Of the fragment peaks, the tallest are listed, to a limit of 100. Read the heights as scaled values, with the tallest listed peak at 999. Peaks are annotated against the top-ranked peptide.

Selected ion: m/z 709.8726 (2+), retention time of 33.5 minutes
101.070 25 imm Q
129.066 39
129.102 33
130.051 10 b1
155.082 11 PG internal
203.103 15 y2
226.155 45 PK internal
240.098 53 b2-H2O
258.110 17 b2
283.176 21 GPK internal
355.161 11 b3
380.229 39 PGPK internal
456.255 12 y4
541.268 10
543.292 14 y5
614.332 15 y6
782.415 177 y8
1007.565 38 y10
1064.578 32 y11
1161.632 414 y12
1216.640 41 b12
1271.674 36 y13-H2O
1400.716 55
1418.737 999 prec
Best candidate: (+42.01)-SQPGPKPAASPRPS (near certain, 99%)
Molecular formula: C61H99N19O20
Calculated mass: 1417.7314 Da
Precursor mass error: -0.5 ppm
Cleavages seen: 9 of 13
From protein: Calpastatin (Cast, P51125)
Residues: 2-15
Species: Mus musculus
Neutral mass: 1417.731 Da
Order not shown by the fragments: P5-K6, P7-A8, P11-R12, P13-S14

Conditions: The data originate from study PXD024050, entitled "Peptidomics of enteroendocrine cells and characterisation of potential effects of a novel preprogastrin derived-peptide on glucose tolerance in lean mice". The origin of the sample is Mus musculus. No protease step here; the peptides were measured undigested. What were the spectra measured on? Q Exactive.